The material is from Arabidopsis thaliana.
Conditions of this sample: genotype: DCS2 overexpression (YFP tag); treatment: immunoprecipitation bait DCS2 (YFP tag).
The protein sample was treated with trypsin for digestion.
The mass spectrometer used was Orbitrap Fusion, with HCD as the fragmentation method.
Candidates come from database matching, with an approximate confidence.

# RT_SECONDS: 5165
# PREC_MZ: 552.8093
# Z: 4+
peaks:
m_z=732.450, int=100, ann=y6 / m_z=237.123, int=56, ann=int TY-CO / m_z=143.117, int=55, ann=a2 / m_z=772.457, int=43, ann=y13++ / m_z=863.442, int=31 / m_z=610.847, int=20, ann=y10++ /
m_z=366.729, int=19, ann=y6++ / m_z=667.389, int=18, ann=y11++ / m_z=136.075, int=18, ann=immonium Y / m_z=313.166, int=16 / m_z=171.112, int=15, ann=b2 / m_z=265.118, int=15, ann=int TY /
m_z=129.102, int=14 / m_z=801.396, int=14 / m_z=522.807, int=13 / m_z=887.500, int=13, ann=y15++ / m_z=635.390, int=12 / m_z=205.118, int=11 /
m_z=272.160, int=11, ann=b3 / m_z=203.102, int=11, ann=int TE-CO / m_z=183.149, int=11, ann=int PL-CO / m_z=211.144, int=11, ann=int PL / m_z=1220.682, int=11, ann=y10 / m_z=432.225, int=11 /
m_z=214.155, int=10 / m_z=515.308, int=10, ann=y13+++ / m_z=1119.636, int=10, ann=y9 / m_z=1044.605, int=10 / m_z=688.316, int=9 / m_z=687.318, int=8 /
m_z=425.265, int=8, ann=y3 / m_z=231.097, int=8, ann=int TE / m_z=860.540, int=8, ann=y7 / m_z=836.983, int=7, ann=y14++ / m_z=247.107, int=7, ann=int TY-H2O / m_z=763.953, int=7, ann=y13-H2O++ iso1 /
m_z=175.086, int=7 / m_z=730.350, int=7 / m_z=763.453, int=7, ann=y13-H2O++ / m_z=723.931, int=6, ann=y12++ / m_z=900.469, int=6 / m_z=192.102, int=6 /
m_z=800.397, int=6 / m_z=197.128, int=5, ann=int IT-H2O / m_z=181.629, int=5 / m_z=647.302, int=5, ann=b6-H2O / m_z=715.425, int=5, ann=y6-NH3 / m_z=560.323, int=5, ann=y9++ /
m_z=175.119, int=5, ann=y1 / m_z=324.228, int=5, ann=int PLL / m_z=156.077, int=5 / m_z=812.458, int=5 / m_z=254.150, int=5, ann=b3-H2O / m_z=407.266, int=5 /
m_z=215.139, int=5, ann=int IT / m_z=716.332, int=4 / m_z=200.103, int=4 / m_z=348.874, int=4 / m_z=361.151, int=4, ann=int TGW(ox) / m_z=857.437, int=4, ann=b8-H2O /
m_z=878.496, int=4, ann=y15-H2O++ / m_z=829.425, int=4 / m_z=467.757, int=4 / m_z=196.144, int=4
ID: GITYTEPLLTGW(ox)KPPLHIR [medium]